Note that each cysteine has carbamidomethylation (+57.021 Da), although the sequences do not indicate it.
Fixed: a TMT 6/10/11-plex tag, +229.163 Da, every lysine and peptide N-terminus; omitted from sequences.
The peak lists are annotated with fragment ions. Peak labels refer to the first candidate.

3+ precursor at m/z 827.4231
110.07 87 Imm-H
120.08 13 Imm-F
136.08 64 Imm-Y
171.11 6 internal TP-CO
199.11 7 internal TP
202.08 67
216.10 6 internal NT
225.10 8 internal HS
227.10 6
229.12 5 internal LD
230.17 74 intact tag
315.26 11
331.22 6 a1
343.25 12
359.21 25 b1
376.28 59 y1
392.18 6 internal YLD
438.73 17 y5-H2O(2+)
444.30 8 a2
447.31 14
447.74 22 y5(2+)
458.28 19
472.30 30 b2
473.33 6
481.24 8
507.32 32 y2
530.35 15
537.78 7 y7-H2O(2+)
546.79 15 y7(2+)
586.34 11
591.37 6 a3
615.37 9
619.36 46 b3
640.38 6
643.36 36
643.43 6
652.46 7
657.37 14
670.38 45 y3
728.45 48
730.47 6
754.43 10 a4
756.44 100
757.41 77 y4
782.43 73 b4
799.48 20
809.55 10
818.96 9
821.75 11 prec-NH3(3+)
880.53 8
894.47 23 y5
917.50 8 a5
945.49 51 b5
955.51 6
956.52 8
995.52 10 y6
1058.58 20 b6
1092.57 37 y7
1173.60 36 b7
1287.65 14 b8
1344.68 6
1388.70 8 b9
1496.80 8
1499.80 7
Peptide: EIFYYLDNTPTHSYMK (85%); ELFYYLDNTPTHSYMK (15%)
Formula: C110[13C]8H172N22[15N]2O32S; Precursor neutral mass: 2479.247 Da; Residues whose order the peaks leave open: none

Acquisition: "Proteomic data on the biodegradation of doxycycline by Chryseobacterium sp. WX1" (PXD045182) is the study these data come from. Species of origin: Chryseobacterium sp. P567. Sample conditions: strain: WX1; material: cells; time: 24 h; medium: doxycycline degradation medium. The peptides result from digestion with trypsin. Data were collected with HCD fragmentation on Orbitrap Exploris 480.